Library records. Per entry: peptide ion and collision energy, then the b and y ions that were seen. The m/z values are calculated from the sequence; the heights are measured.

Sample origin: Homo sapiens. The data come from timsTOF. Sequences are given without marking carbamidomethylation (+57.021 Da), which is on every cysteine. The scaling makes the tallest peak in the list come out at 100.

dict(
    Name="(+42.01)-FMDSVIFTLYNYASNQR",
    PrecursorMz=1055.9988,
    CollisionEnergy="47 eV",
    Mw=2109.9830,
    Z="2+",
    mz=np.array([303.178, 436.154, 504.252, 523.186, 575.290, 622.254, 735.338, 738.353, 852.396, 882.407, 983.454, 1015.459, 1128.543, 1229.591, 1489.743]),
    intensity=np.array([48, 71, 48, 68, 26, 90, 35, 78, 100, 52, 60, 67, 41, 55, 26]),
    assignment=["y2", "b3", "y4", "b4", "y5", "b5", "b6", "y6", "y7", "b7", "b8", "y8", "y9", "y10", "y12"]
)

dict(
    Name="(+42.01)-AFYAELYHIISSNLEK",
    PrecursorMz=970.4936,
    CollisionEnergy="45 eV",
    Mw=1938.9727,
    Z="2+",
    mz=np.array([261.123, 276.155, 389.239, 424.187, 495.224, 503.282, 590.314, 624.266, 677.346, 737.350, 790.430, 900.414, 903.515, 1037.473, 1040.573, 1150.557, 1203.637, 1316.721, 1516.801]),
    intensity=np.array([30, 100, 47, 40, 53, 53, 45, 91, 39, 50, 45, 36, 44, 41, 23, 41, 45, 41, 39]),
    assignment=["b2", "y2", "y3", "b3", "b4", "y4", "y5", "b5", "y6", "b6", "y7", "b7", "y8", "b8", "y9", "b9", "y10", "y11", "y13"]
)

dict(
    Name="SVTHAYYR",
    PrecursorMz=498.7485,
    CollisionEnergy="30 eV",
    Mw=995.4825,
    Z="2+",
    mz=np.array([288.155, 338.182, 425.214, 496.251, 501.246, 572.283, 659.315, 709.342, 810.389]),
    intensity=np.array([6, 12, 12, 12, 22, 100, 18, 15, 55]),
    assignment=["b3", "y2", "b4", "b5", "y3", "y4", "b6", "y5", "y6"]
)

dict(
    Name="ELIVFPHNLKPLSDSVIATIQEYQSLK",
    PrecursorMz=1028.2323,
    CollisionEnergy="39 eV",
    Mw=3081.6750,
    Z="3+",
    mz=np.array([356.218, 602.355, 647.356, 895.452, 895.496, 987.557, 1063.594, 1109.584, 1293.705, 1304.705]),
    intensity=np.array([65, 100, 65, 69, 65, 100, 85, 29, 63, 57]),
    assignment=["b3", "b5", "y11++", "y7", "b16++", "b18++", "b9", "y9", "y11", "b23++"]
)

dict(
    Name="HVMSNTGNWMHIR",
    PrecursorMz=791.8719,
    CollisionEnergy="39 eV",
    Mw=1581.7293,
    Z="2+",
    mz=np.array([237.135, 368.175, 425.262, 455.207, 556.302, 569.250, 670.298, 742.382, 856.425, 913.446, 1014.494, 1027.441, 1128.537, 1215.569, 1346.609, 1445.678]),
    intensity=np.array([43, 83, 97, 100, 99, 50, 84, 58, 31, 53, 55, 96, 45, 67, 79, 41]),
    assignment=["b2", "b3", "y3", "b4", "y4", "b5", "b6", "y5", "y6", "y7", "y8", "b9", "y9", "y10", "y11", "y12"]
)

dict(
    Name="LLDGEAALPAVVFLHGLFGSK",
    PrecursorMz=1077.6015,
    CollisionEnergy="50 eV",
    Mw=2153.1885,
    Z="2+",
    mz=np.array([438.235, 599.304, 608.340, 670.341, 745.399, 783.425, 858.483, 1005.552, 1104.620, 1371.778, 1484.862]),
    intensity=np.array([91, 100, 33, 83, 38, 55, 28, 86, 35, 54, 65]),
    assignment=["y4", "b6", "y6", "b7", "y7", "b8", "y8", "y9", "y10", "y13", "y14"]
)

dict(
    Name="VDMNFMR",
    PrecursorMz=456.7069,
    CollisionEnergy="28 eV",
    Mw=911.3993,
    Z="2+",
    mz=np.array([306.159, 453.228, 567.271, 607.254, 698.311, 813.338]),
    intensity=np.array([46, 50, 64, 33, 38, 100]),
    assignment=["y2", "y3", "y4", "b5", "y5", "y6"]
)

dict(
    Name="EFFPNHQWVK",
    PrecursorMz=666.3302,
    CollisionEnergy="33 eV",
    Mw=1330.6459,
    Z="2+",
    mz=np.array([277.118, 424.187, 432.261, 560.319, 635.282, 697.378, 772.341, 811.421, 900.400, 908.474, 1055.542, 1086.479, 1185.548, 1202.611]),
    intensity=np.array([100, 62, 41, 36, 60, 65, 50, 48, 50, 34, 67, 40, 58, 50]),
    assignment=["b2", "b3", "y3", "y4", "b5", "y5", "b6", "y6", "b7", "y7", "y8", "b8", "b9", "y9"]
)